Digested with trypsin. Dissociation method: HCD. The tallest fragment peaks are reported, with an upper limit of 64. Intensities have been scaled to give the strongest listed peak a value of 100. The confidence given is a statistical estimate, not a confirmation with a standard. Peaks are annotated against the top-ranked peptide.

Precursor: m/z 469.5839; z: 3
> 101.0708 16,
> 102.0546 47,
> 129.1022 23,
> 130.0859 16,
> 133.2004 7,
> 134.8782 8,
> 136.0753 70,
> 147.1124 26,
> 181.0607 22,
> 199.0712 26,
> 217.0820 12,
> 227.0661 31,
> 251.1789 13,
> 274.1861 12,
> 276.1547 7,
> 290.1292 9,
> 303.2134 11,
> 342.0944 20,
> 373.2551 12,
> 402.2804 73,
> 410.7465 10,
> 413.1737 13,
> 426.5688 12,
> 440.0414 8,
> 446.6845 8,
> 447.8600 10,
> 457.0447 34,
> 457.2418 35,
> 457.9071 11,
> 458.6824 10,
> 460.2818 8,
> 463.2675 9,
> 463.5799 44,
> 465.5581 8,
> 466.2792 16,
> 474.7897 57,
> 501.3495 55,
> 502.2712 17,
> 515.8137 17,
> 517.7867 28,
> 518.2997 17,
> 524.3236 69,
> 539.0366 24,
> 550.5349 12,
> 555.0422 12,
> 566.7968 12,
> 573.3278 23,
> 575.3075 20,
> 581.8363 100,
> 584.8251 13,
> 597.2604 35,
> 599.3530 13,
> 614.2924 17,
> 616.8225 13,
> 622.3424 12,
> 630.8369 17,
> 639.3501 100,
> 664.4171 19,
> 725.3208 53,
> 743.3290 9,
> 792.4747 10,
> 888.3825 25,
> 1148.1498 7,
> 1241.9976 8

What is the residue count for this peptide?
The peptide is 11 residues long.

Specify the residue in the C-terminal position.
Lysine, K.

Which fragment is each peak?
m/z 639.3501: y10 2+
m/z 581.8363: y9 2+
m/z 402.2804: y3
m/z 136.0753: imm Y
m/z 524.3236: y8 2+
m/z 474.7897: y7 2+
m/z 501.3495: y4
m/z 725.3208: b6-H2O
m/z 102.0546: a1
m/z 463.5799: prec-H2O 3+
m/z 597.2604: b5-H2O
m/z 227.0661: b2-H2O
m/z 147.1124: y1
m/z 888.3825: b7-H2O
m/z 573.3278: y9-NH3 2+
m/z 129.1022: y1-H2O
m/z 342.0944: b3-H2O
m/z 664.4171: y5
m/z 515.8137: y8-NH3 2+
m/z 630.8369: y10-NH3 2+
m/z 101.0708: imm Q
m/z 130.0859: y1-NH3
m/z 466.2792: y7-NH3 2+
m/z 251.1789: y4 2+
m/z 426.5688: y10 3+
m/z 217.0820: a2
m/z 303.2134: y2
m/z 792.4747: y6
m/z 743.3290: b6

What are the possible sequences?
EDDVRQYVVRK
Match probability: 0.99
Close rivals: none